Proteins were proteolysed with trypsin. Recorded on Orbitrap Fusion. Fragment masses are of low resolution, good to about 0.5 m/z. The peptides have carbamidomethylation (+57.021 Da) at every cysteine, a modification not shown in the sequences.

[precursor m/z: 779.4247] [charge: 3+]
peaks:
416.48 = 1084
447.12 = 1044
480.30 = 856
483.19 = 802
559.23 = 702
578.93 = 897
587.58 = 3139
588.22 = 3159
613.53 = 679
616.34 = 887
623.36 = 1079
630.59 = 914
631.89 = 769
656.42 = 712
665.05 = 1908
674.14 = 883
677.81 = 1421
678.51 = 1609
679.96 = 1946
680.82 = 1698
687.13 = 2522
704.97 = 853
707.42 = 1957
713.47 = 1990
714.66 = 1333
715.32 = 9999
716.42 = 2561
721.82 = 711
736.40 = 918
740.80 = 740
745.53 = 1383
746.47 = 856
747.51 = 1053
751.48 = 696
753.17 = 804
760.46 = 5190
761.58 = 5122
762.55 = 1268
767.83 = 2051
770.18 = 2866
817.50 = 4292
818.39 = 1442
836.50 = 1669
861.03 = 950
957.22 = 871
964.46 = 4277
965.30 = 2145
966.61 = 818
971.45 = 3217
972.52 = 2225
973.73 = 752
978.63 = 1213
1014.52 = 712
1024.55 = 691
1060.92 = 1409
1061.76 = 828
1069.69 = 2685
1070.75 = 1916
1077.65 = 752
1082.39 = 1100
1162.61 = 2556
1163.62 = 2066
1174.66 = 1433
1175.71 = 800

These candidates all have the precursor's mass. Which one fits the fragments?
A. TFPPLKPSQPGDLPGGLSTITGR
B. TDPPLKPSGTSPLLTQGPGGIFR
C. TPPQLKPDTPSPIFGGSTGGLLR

Option C: TPPQLKPDTPSPIFGGSTGGLLR. Matches (b and y ions) = 2 for A, 6 for B and 20 for C.

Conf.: 0.99
Fragment assignments: y6 (616.34), y8 +GS (760.46), y10 +FG (964.46), y11 +I (1077.65), y12 +P (1174.66), y12++ (588.22), y14++ +PS (679.96), y17++ +PDT (836.50), y19++ +LK (957.22), y21++ +PQ (1069.69), b9 (978.63), b11 +PS (1162.61), b12++ +P (630.59), b13++ +I (687.13), b17++ (861.03), b14-H2O++ (751.48), y9 or b16++ (817.50), y10 13C (965.30), b11 13C (1163.62), y12 13C (1175.71)